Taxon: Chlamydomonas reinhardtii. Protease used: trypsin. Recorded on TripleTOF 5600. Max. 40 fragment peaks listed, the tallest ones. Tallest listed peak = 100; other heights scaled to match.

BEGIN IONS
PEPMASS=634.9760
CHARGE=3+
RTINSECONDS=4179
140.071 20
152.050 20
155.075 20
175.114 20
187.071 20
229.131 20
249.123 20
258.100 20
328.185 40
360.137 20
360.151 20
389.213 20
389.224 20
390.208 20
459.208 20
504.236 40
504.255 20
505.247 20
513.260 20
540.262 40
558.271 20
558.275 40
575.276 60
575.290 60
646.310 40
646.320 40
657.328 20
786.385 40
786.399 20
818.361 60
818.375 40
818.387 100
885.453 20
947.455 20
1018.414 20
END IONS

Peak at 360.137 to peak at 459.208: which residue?
The step is 99.071; valine (V) has residue mass 99.068 and matches it.

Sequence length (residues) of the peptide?
Length: 18 residues.

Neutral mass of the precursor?
1901.906 Da, obtained as 3 × (m/z − 1.00728).

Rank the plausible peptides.
TEEVVVEVAEGDAADVDR (prob. 99%)

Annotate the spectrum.
y_5 575.276; y_8 818.361; internal EVV 328.185; y_4 504.236; b_5-H2O 540.262; b_5 558.275; b_7 786.385; b_3 360.137; y_3 389.213; b_4 459.208; y_16^3 558.271; b_8 885.453